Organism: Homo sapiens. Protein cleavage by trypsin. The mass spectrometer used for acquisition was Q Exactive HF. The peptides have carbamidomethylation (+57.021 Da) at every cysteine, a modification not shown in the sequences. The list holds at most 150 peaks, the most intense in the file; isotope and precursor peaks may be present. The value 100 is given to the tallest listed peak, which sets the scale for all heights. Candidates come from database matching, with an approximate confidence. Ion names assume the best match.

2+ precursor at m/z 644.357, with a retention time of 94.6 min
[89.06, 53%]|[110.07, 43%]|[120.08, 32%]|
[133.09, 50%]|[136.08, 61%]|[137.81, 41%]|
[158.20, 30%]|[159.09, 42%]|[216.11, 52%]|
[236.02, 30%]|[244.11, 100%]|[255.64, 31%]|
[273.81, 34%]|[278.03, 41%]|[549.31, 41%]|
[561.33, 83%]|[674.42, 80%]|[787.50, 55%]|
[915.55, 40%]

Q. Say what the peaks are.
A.
y5	561.33
y6	674.42
y7	787.50
b2	244.11
a2	216.11
imm W	159.09

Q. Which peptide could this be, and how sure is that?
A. {"GWEQLLTTIAR": "near certain, 99%"}